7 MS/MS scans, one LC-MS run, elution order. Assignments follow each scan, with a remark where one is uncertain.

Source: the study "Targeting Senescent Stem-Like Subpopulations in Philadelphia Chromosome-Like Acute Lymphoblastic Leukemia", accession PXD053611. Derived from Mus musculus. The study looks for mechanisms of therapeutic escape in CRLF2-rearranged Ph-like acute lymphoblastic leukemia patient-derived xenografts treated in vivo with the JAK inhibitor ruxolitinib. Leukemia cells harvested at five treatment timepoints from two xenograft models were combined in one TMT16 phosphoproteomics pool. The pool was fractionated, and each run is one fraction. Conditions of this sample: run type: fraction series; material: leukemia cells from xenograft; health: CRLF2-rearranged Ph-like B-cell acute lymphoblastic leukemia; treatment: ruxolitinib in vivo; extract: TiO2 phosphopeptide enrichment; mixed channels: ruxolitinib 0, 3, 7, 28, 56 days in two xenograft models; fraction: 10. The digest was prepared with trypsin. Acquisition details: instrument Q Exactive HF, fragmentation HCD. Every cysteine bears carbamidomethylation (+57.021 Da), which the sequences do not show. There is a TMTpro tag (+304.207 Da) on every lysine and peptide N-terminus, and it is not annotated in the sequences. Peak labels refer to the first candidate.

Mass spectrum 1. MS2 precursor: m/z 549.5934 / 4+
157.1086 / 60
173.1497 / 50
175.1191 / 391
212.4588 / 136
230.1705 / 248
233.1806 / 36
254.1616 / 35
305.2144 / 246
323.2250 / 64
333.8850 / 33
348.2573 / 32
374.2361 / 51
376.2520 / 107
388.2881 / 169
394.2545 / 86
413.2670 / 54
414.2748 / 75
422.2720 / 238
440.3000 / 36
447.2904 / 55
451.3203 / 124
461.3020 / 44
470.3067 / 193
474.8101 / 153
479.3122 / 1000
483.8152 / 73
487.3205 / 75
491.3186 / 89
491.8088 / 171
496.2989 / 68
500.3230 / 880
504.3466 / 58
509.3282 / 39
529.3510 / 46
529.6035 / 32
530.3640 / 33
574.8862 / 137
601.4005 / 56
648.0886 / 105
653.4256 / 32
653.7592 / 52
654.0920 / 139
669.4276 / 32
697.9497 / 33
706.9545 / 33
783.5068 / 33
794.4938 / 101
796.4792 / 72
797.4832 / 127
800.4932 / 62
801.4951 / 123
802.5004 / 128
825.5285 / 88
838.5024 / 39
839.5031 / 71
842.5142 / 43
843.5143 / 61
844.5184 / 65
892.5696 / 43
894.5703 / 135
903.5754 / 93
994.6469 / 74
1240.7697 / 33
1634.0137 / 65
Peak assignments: 305.21: tag ion, 348.26: a_1, 376.25: b_1, 440.30: b_3^2, 447.29: b_2, 451.32: y_1, 474.81: b_4-H3PO4^2, 530.36: y_2-H2O, 574.89: y_5^2
Call: AAKS[Phospho]PAKPK with an M+1 precursor (moderate)

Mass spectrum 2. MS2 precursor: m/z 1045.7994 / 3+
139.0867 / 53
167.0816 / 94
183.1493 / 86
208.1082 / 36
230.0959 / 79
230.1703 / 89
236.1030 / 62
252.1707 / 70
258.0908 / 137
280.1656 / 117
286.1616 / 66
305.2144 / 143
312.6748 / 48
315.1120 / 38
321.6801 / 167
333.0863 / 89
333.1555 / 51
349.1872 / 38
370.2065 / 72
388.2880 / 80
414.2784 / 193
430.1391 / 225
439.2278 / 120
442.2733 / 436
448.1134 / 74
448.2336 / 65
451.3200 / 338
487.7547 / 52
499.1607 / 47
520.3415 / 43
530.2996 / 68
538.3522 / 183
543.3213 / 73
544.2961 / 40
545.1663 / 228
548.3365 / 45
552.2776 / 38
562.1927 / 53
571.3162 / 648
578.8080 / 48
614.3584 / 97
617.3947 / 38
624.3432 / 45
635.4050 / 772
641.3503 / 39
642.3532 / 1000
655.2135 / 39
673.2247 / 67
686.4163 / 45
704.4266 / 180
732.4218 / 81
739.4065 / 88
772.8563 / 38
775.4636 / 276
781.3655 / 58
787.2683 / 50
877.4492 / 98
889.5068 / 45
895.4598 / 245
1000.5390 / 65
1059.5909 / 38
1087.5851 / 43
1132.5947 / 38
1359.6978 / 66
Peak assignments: 230.10: internal PC-CO, 258.09: internal PC, 286.16: b_2^2, 305.21: tag ion, 312.67: b_3-H2O^2, 315.11: internal PCG, 321.68: b_3^2, 333.09: internal CGD, 370.21: b_4^2, 414.28: a_1, 430.14: internal PCGD, 442.27: b_1, 448.11: internal CGDD, 448.23: b_6-H3PO4^2, 451.32: y_1, 520.34: y_2-H2O, 538.35: y_2, 543.32: a_2, 545.17: internal PCGDD, 571.32: b_2, 614.36: a_3, 617.39: y_3-H2O, 624.34: b_3-H2O, 635.41: y_3, 642.35: b_3, 673.22: internal PCGDDQ, 704.43: y_4-H3PO4, 739.41: b_4, 775.46: y_5-H3PO4, 781.37: y_12-H3PO4^2, 889.51: y_6-H3PO4, 895.46: b_6-H3PO4, 1132.59: y_8-H3PO4
Call: HEAPSS[Phospho]PLSGQPCGDDQNAS[Phospho]PSK with an M+1 precursor (moderate) or HEAPS[Phospho]SPLSGQPCGDDQNAS[Phospho]PSK with an M+1 precursor (very weak)

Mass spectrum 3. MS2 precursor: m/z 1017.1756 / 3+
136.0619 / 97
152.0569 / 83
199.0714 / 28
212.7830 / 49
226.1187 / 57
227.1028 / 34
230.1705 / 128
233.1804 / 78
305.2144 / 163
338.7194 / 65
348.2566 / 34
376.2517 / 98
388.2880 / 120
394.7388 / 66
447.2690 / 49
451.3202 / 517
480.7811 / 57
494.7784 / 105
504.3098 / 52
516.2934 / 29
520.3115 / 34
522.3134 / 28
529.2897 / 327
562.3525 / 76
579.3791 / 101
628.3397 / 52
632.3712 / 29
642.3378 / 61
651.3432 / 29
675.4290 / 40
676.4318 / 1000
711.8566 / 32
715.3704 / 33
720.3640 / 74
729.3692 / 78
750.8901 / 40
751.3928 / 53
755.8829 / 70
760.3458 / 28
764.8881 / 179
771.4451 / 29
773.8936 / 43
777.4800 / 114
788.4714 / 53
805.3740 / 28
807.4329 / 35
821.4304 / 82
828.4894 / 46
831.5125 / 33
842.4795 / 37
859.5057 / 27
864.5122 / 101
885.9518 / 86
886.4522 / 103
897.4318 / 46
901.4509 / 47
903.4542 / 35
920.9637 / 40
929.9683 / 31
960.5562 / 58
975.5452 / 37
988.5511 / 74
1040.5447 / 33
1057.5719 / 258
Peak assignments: 226.12: internal PQ, 227.10: internal PE, 305.21: tag ion, 338.72: y_3^2, 348.26: a_1, 376.25: b_1, 394.74: b_4^2, 451.32: y_1, 494.78: b_6^2, 504.31: b_2, 529.29: b_7-H3PO4^2, 562.35: y_2-NH3, 579.38: y_2, 632.37: b_3, 642.34: b_9-H3PO4^2, 676.43: y_3, 771.45: b_4-NH3, 777.48: y_4, 788.47: b_4, 821.43: b_13-H3PO4^2, 831.51: a_5, 842.48: b_5-NH3, 859.51: b_5, 864.51: y_5, 885.95: b_14-H3PO4^2, 886.45: b_14-H3PO4^2 iso1, 960.56: a_6, 975.55: y_6-NH3, 988.55: b_6, 1057.57: b_7-H3PO4
Call: AQQRAES[Phospho]PETSAVESTQSTPQK with an M+1 precursor (very strong)

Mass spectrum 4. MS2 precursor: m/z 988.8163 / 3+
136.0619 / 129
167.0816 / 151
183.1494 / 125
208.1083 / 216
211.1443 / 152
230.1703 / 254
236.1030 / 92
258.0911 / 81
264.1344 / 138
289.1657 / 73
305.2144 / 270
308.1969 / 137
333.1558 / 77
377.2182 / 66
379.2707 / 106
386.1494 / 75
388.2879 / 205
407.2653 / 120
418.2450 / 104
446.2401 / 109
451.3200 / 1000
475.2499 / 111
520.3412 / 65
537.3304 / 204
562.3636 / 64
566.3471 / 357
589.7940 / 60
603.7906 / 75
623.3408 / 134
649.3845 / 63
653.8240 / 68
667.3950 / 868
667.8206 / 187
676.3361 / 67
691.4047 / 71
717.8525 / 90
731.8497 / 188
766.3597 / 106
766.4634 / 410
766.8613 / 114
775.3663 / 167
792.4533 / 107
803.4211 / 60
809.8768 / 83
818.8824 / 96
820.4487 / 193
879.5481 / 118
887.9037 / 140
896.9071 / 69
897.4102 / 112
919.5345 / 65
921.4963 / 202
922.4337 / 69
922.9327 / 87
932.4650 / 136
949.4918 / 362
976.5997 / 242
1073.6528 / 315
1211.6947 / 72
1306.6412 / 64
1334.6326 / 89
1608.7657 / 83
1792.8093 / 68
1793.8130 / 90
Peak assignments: 183.15: internal PL-CO, 211.14: internal PL, 258.09: internal PC, 305.21: tag ion, 308.20: internal PPL, 386.15: internal PCQ, 407.27: internal PPLV, 451.32: y_1, 475.25: b_5^2, 537.33: y_7^2, 562.36: b_2, 566.35: y_2, 603.79: b_7^2, 623.34: internal PPLVTD, 649.38: y_3-H2O, 667.40: y_3, 667.82: b_8^2, 691.40: b_3, 731.85: b_9^2, 766.36: b_10-H2O^2, 766.46: y_4, 766.86: b_10-H2O^2 iso1, 775.37: b_10^2, 792.45: a_4, 803.42: b_4-NH3, 809.88: b_11-H2O^2, 818.88: b_11^2, 820.45: b_4, 879.55: y_5, 896.91: b_13-H3PO4^2, 897.41: b_13-H3PO4^2 iso1, 921.50: a_5, 932.47: b_5-NH3, 949.49: b_5, 976.60: y_6, 1073.65: y_7, 1306.64: a_8, 1334.63: b_8, 1792.81: b_13-H3PO4, 1793.81: b_13-H3PO4 iso1
Call: TREEEPCQQSSSS[Phospho]PPLVTDK with an M+1 precursor (moderate) or TREEEPCQQSS[Phospho]SSPPLVTDK with an M+1 precursor (very weak) or TREEEPCQQS[Phospho]SSSPPLVTDK with an M+1 precursor (very weak) or TREEEPCQQSSS[Phospho]SPPLVTDK with an M+1 precursor (very weak)

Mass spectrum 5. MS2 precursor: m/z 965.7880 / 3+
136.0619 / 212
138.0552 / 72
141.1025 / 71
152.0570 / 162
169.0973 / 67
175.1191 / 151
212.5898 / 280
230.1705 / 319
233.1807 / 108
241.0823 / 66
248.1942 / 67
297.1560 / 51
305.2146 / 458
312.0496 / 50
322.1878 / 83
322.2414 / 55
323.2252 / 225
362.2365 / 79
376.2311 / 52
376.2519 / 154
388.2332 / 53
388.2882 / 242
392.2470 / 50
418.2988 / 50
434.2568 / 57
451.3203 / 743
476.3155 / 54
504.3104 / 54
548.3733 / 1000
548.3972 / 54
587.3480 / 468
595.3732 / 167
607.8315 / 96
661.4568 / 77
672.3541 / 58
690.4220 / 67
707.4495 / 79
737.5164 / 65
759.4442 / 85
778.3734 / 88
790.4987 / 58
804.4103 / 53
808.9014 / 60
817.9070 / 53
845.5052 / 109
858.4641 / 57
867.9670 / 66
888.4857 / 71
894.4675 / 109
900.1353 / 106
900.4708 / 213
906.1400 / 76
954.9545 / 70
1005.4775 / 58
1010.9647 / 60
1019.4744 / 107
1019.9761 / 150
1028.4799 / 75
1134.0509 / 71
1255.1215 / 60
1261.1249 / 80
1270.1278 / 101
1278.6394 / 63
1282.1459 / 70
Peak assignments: 305.21: tag ion, 362.24: b_1, 451.32: y_1, 548.37: y_2, 661.46: y_3, 690.42: b_4, 759.44: b_5-H3PO4, 790.50: y_4, 817.91: b_13-H3PO4^2, 888.49: b_6-H3PO4, 954.95: y_13^2, 1010.96: y_14-NH3^2, 1019.47: y_14^2, 1019.98: y_14^2 iso1
Call: GRTAS[Phospho]ETRSEGSEY[Phospho]EEIPK with an M+1 precursor (weak) or GRTASETRSEGS[Phospho]EY[Phospho]EEIPK with an M+1 precursor (very weak) or GRTAS[Phospho]ETRSEGS[Phospho]EYEEIPK with an M+1 precursor (very weak) or GRTAS[Phospho]ETRS[Phospho]EGSEYEEIPK with an M+1 precursor (very weak)

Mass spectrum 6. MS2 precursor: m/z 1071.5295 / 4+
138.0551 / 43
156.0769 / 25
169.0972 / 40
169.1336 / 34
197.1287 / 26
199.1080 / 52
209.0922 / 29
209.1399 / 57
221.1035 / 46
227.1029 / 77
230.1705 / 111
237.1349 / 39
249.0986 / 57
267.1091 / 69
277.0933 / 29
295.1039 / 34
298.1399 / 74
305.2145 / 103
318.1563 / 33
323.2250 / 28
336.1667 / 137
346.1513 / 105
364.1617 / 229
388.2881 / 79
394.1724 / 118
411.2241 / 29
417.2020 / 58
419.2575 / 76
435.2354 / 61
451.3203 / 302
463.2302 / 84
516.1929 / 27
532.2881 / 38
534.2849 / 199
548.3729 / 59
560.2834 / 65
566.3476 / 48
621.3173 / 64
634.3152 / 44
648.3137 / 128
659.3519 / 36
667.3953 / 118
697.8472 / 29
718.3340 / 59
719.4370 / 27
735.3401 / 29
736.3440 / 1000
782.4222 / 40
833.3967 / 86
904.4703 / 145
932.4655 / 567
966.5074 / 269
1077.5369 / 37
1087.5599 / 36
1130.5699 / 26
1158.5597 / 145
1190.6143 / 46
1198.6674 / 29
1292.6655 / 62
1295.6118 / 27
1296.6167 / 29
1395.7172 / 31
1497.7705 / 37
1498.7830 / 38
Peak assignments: 169.10: internal PA, 169.13: internal PV-CO, 197.13: internal PV, 199.11: internal PT, 209.09: internal PE-H2O, 209.14: internal HV-CO, 227.10: internal PE, 237.13: internal HV, 249.10: internal EH-H2O, 267.11: internal EH, 298.14: internal PAE, 305.21: tag ion, 346.15: internal PEH-H2O, 364.16: internal PEH, 411.22: internal PAEL, 419.26: b_1, 435.24: y_5^2, 451.32: y_1, 463.23: internal VPEH, 516.19: internal PSDTD, 534.28: b_2, 560.28: internal PVPEH, 566.35: y_2, 621.32: b_3, 648.31: b_9^2, 659.35: internal PVPEHV, 667.40: y_3, 697.85: b_10^2, 718.33: b_4-H2O, 736.34: b_4, 782.42: y_4, 833.40: b_5, 904.47: a_6, 932.47: b_6, 966.51: y_6, 1077.54: y_7-NH3, 1130.57: a_8, 1158.56: b_8, 1292.67: y_9, 1295.61: b_9, 1296.62: b_9 iso1
Call: NDSDPVPEHVPAELPEEKTES[Phospho]PTQPSDTDK with an M+2 precursor (strong) or NDSDPVPEHVPAELPEEKT[Phospho]ESPTQPSDTDK with an M+2 precursor (very weak)

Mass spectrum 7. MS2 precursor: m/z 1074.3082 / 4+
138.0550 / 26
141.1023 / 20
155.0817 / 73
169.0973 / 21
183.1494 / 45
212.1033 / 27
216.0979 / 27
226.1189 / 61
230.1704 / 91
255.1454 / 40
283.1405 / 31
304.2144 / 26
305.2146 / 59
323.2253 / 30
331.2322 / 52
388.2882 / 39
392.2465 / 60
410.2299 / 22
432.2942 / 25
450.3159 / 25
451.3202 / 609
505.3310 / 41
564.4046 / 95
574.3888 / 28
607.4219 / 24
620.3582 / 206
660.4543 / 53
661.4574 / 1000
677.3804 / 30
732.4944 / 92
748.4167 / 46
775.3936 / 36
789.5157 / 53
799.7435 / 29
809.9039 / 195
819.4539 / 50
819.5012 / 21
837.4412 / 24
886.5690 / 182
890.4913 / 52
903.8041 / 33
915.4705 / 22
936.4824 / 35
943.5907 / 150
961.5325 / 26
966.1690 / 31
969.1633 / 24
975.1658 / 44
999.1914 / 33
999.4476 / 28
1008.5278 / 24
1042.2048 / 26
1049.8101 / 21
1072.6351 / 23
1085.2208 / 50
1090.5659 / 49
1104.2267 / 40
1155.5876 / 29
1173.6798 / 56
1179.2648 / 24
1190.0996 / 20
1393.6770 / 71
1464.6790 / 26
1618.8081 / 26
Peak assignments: 141.10: internal AP-CO, 155.08: internal GP, 169.10: internal AP, 212.10: internal GPG, 216.10: internal QS, 226.12: internal PGA, 283.14: internal GPGA, 305.21: tag ion, 331.23: y_3^2, 392.25: b_1, 451.32: y_1, 505.33: b_2, 564.40: y_2, 620.36: b_3, 661.46: y_3, 677.38: b_4, 732.49: y_4, 748.42: b_5, 775.39: b_13^2, 789.52: y_5, 809.90: b_14-H3PO4^2, 819.45: b_6, 886.57: y_6, 890.49: b_7, 936.48: b_16-H3PO4^2, 943.59: y_7, 961.53: b_8, 1072.64: y_8, 1090.57: b_9, 1173.68: y_9, 1393.68: b_12, 1618.81: b_14-H3PO4
Call: SLDGAAAAESTDRS[Phospho]PRPTSAPAIAQSQVTEGPGAPIK with an M+1 precursor (very strong)